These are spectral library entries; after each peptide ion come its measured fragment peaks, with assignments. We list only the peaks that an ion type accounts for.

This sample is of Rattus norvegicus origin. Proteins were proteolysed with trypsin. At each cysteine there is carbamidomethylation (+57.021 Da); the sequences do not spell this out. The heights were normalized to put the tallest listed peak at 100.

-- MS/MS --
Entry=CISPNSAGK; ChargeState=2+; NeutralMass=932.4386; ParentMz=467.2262
# m/z	Intensity (%)	ion
129.102	17	y(1)-H2O
133.043	25	a(1)
204.134	11	y(2)
246.127	100	a(2)
362.202	15	y(4)
573.297	14	y(6)
660.329	34	y(7)
Posterior probability: 99%

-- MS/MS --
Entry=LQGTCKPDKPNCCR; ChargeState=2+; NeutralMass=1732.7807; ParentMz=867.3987
# m/z	Intensity (%)	ion
133.043	21	immonium C(cam)
175.118	13	y(1)
225.123	12	b(2)-NH3
242.149	32	b(2)
289.132	42	internal CK
382.207	6	b(4)-H2O
706.273	52	y(5)
718.316	10	y(11)++
802.339	10	y(13)-NH3++
834.368	98	y(6)
1029.421	10	y(8)-NH3
1046.447	100	y(8)
1174.543	10	y(9)
1492.633	13	y(12)
Posterior probability: 99%

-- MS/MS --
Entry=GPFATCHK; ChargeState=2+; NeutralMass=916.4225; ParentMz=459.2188
# m/z	Intensity (%)	ion
110.072	55	immonium H
120.081	33	immonium F
127.087	100	a(2)
129.102	42	y(1)-H2O
130.086	25	y(1)-NH3
147.113	20	y(1)
155.082	54	b(2)
266.162	13	y(2)-H2O
284.172	21	y(2)
298.097	9	internal CH
302.150	10	b(3)
545.250	18	y(4)
616.290	20	y(5)
763.354	14	y(6)
Posterior probability: 99%